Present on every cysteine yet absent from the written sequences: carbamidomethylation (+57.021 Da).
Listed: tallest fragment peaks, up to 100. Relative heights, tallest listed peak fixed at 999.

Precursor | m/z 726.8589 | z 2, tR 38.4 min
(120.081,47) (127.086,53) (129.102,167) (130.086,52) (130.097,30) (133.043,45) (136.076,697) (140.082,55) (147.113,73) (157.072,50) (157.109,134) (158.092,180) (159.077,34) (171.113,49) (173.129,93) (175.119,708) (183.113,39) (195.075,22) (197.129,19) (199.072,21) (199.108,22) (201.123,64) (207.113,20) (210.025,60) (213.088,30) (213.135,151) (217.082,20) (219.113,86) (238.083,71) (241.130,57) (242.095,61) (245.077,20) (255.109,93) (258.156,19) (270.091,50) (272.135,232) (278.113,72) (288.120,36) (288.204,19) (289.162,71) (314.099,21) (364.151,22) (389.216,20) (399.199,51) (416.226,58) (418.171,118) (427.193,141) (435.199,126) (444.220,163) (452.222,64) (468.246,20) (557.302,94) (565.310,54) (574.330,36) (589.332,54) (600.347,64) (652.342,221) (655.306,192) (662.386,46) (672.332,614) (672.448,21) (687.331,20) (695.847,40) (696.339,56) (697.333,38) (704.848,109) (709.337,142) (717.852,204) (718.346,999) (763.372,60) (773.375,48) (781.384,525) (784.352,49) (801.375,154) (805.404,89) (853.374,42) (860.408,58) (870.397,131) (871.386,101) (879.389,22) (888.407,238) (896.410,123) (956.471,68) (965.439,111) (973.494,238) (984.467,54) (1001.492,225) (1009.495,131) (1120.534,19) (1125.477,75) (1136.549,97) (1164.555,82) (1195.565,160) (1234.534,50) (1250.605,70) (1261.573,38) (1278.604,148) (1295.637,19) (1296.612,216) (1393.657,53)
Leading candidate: RTGELDESIYNR - 99%
Modified residues: none
Formula: C60H97N19O23
Mass error: +1.9 ppm
Matched intensity: 75%
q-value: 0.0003
Taxon: Treponema denticola
Measured neutral mass: 1451.703 Da
Marked peaks:
precursor-NH3^2+	718.346
y1	175.119
imm(Y)	136.076
b6	672.332
y6	781.384
a9	973.494
b8	888.407
y2-NH3	272.135
b9	1001.492
y5	652.342
y11	1296.612
precursor-H2O^2+	717.852
b6-NH3	655.306
y1-NH3	158.092
b4	444.220
y10	1195.565
b7	801.375
b11	1278.604
b4-NH3	427.193
y1-H2O	157.109
y8	1009.495
b8-H2O	870.397
y3-NH3	435.199
y7	896.410
b8-NH3	871.386
b5	557.302
internal-SI-CO	173.129
b10	1164.555
internal-YN	278.113
y2	289.162
a11	1250.605
y3	452.222
internal-SI	201.123
y6-H2O	763.372
a4	416.226
a8	860.408
b2-NH3	241.130
b9-NH3	984.467
y4	565.310
b7-NH3	784.352
a7	773.375
internal-SI-H2O	183.113
b11-NH3	1261.573
internal-TGE	288.120
internal-TG	159.077
y7-NH3	879.389
internal-ES-H2O	199.072
internal-DE	245.077
internal-ES	217.082
y9-H2O	1120.534
b2	258.156

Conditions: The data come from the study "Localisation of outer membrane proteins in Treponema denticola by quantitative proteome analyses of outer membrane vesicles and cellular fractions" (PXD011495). The sample under study is from Treponema denticola ATCC 35405. Sample conditions: strain: ATCC 35405. Protease: trypsin. The fragmentation method was HCD, and the measurements were made on Q Exactive.